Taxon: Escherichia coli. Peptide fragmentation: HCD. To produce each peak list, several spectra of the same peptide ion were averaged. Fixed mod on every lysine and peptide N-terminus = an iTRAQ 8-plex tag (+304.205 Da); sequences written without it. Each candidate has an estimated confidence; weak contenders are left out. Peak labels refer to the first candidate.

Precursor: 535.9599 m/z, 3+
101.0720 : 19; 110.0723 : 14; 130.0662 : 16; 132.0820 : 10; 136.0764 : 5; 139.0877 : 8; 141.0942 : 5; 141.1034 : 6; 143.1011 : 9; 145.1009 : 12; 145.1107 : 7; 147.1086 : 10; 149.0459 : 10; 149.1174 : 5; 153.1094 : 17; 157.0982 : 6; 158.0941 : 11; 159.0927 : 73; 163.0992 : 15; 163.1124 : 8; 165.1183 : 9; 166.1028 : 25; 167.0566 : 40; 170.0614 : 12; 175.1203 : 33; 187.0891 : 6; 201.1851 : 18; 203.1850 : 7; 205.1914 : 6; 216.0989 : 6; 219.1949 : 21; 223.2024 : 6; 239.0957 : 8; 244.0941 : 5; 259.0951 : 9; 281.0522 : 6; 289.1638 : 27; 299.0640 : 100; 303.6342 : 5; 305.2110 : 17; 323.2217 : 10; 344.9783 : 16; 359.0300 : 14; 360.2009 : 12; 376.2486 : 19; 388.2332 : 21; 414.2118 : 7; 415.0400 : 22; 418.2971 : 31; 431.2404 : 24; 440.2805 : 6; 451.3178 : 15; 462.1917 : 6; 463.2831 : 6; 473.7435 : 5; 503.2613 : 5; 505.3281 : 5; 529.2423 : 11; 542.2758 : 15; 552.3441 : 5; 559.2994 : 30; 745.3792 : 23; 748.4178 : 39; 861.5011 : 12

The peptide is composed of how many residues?
Number of residues: 11.

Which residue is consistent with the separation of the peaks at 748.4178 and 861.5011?
With a residue mass of 113.0841, leucine or isoleucine (L/I) matches the gap of 113.0833.

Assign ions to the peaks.
101.0720	Imm-Q
158.0941	y1-NH3
159.0927	Imm-W
175.1203	y1
305.2110	intact tag
360.2009	y3
414.2118	y4-NH3
418.2971	b1
431.2404	y4
505.3281	b2
542.2758	y5-NH3
559.2994	y5
745.3792	y6
748.4178	b4
861.5011	b5

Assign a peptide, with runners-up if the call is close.
LSQDLWQAGQR
Estimated confidence: 99%
Close rivals: -